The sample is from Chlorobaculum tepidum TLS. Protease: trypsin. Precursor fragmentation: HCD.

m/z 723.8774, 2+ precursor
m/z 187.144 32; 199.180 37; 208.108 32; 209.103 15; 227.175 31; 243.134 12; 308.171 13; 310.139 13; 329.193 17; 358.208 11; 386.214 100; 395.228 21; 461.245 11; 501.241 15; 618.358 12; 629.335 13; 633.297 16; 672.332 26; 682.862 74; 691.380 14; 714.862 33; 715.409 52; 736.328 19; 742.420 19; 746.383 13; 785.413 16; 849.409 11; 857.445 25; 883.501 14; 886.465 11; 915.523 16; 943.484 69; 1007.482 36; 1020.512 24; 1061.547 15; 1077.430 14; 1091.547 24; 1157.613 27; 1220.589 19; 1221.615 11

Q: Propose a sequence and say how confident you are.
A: ILEAYDLKDPNR
Certainty: 0.90

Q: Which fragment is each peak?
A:
386.214	y3
199.180	a2
227.175	b2
857.445	y7
1091.547	y9
1020.512	y8
742.420	y6
1220.589	y10
501.241	y4
1061.547	b9
629.335	y5